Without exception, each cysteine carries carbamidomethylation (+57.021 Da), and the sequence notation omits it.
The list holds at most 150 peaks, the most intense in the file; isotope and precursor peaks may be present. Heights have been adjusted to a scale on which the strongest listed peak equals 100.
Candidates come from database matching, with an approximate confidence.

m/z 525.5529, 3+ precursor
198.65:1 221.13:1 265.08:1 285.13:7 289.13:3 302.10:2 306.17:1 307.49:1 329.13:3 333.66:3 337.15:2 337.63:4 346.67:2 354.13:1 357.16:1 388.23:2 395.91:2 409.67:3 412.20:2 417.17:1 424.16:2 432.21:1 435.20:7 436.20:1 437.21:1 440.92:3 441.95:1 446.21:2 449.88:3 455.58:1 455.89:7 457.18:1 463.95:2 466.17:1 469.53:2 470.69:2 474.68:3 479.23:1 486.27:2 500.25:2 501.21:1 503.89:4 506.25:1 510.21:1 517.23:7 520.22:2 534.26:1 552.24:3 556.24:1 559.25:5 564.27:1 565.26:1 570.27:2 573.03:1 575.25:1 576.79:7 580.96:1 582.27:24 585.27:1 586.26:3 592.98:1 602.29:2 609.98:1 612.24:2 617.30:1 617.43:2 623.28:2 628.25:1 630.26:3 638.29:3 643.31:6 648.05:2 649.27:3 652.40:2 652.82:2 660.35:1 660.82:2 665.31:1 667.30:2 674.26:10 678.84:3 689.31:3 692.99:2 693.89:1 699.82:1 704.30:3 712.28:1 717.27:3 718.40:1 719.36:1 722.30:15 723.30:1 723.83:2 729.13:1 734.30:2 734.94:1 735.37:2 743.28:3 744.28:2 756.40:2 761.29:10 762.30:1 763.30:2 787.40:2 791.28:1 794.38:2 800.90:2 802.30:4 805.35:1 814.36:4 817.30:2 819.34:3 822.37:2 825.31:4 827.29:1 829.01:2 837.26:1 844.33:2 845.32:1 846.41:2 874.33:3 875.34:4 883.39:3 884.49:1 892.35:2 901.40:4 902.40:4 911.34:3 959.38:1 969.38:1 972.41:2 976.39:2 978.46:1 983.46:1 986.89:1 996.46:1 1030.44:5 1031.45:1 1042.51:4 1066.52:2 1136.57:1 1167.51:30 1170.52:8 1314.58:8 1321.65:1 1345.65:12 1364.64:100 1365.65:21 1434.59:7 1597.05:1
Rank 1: MEFHESMTFEMR
Match probability: 0.99
Formula: C67H99N17O21S3
Monoisotopic mass: 1573.6364 Da
Error: +0.3 ppm
Explained intensity: 28%
Backbone bonds with an ion: 10 of 11
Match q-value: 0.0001
Taxon: Flavobacterium johnsoniae
Measured neutral mass: 1573.637 Da
Stretches of unproven order: M11-R12
Assigned peaks: 289.13 = y2-NH3, 306.17 = y2, 333.66 = y5-NH3 2+, 435.20 = y3, 436.20 = y3 iso1, 501.21 = internal FHES, 564.27 = y4-H2O, 575.25 = y9-H2O 2+, 582.27 = y4, 649.27 = y10-NH3 2+, 665.31 = y5-H2O, 674.26 = b5, 722.30 = y11 2+, 743.28 = b6-H2O, 744.28 = b6-H2O iso1, 761.29 = b6, 762.30 = b6 iso1, 814.36 = y6, 874.33 = b7-H2O, 883.39 = y7-H2O, 892.35 = b7, 901.40 = y7, 902.40 = y7 iso1, 1030.44 = y8, 1031.45 = y8 iso1, 1167.51 = y9, 1314.58 = y10

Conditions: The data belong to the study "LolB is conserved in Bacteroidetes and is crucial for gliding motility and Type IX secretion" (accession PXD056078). The sample is from Flavobacterium johnsoniae. Proteins were proteolysed with trypsin. Instrument: timsTOF Pro.